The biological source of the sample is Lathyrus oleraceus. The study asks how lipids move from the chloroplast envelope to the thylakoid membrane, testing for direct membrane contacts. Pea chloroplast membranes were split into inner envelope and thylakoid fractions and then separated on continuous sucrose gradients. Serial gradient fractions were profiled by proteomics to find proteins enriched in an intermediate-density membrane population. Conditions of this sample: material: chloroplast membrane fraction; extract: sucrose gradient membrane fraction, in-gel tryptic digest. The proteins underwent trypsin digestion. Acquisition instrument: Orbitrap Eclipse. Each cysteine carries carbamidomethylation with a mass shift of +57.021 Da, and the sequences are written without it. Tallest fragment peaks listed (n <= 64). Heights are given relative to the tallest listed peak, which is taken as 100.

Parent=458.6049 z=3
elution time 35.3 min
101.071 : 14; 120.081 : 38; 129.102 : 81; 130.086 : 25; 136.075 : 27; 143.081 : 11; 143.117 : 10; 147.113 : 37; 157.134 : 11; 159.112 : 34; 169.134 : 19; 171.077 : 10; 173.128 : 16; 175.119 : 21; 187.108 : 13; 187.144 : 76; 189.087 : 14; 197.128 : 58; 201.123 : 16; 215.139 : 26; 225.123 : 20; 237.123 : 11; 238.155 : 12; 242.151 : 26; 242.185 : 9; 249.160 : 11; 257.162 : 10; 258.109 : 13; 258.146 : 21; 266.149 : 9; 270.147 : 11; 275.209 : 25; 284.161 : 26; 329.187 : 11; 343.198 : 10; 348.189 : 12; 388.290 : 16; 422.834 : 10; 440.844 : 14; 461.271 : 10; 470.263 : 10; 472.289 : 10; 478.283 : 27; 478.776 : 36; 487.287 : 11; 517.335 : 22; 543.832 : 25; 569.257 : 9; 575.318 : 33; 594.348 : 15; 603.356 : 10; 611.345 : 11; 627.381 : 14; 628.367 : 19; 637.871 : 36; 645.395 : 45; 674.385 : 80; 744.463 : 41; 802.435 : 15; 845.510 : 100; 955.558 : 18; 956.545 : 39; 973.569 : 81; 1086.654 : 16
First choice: VSTIQTVQELKK - 99%
PTMs: none | Molecular formula: C60H108N16O20 | Error: +0.2 ppm | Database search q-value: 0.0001 | Protein match: peptidylprolyl isomerase (KIW84_075608, A0A9D5A039) | Organism: Pisum sativum | Neutral mass: 1372.793 Da
Ions assigned: immonium Q 101.071, y1-H2O 129.102, y1-NH3 130.086, y1 147.113, a2 159.112, internal-ST-H2O 171.077, internal-TV-CO 173.128, b2 187.108, internal-TI-CO 187.144, internal-ST 189.087, internal-TI-H2O 197.128, internal-TV 201.123, internal-TI 215.139, internal-IQ 242.151, internal-LK 242.185, internal-QE 258.109, b3-H2O 270.147, y2 275.209, internal-TIQ 343.198, y3 388.290, internal-VQEL 470.263, y8-H2O^2 478.283, y8-NH3^2 478.776, y8^2 487.287, y4 517.335, y9^2 543.832, y10^2 594.348, y5-H2O 627.381, y5-NH3 628.367, y11^2 637.871, y5 645.395, y6 744.463, y7 845.510, y8-H2O 955.558, y8-NH3 956.545, y8 973.569, y9 1086.654